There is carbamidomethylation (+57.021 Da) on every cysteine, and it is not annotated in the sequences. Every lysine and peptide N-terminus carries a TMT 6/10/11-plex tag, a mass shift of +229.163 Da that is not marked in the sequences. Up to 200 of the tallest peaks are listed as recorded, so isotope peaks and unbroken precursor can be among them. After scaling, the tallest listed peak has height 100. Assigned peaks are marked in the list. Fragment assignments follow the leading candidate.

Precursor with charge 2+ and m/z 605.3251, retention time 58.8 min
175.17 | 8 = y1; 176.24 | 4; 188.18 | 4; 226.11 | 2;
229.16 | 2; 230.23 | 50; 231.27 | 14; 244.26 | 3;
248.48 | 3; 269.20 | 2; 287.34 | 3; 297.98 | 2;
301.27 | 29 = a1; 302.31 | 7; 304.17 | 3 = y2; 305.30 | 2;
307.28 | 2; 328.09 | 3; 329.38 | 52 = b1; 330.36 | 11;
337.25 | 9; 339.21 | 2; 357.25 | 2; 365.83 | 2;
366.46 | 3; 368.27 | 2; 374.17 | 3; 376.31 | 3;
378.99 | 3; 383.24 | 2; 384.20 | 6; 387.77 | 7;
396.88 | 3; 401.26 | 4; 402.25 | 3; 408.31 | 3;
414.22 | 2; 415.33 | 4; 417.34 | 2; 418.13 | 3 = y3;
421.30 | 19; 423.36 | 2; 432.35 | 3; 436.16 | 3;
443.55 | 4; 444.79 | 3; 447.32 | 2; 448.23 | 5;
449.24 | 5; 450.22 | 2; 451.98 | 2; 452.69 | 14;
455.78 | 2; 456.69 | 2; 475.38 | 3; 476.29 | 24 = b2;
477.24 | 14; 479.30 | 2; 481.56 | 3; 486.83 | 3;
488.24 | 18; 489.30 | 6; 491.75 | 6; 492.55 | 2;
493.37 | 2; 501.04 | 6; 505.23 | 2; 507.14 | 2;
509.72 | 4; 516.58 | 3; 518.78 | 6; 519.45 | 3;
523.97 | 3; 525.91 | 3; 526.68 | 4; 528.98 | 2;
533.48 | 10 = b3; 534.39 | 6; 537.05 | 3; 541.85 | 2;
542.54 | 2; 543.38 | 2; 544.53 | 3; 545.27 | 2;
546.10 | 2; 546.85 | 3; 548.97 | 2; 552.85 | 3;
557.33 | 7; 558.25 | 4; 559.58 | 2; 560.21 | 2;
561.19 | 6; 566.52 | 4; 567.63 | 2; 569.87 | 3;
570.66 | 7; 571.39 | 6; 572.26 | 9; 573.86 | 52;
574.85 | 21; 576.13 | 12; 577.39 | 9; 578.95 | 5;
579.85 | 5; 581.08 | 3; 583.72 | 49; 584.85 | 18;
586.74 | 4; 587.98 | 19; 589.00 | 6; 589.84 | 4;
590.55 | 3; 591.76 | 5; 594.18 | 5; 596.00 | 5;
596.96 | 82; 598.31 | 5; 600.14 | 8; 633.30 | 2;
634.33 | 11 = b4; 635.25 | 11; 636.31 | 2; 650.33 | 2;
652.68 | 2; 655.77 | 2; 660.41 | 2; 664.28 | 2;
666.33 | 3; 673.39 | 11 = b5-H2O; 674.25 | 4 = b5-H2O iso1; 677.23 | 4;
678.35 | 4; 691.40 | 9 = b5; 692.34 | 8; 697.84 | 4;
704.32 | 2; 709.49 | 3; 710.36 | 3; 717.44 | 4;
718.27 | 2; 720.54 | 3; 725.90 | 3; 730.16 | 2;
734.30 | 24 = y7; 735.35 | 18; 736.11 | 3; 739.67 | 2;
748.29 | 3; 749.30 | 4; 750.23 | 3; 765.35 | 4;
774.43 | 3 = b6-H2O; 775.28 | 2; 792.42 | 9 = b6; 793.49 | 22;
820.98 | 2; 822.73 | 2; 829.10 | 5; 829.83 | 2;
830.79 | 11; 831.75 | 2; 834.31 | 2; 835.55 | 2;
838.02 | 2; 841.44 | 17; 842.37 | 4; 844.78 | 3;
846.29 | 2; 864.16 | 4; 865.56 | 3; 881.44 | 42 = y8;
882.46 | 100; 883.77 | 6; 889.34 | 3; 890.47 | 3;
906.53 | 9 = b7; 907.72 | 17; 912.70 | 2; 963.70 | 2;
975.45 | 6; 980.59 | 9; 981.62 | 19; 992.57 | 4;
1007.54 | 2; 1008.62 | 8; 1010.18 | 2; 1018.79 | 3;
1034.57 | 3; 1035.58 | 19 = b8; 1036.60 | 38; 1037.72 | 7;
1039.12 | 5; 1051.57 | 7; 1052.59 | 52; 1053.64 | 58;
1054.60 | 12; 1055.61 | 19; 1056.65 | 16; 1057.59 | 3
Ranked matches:
#1 VFGTGTNER, 99%
PTMs: only the fixed ones; Mass error: +0.3 ppm; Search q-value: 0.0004; Protein match: IPT/TIG domain protein (PAPYR_8378, A0ABQ8UD88); Position in protein: 39-47; Species: Paratrimastix pyriformis

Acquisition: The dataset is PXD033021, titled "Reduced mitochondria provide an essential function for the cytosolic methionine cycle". Taxonomy: Paratrimastix pyriformis. Sample conditions: material: cells; tmt channels: differential centrifugation subcellular fractions (LOPIT). The sample was digested using trypsin. Setup: Orbitrap Fusion, CID. Expect fragment mass errors of up to 0.5 m/z.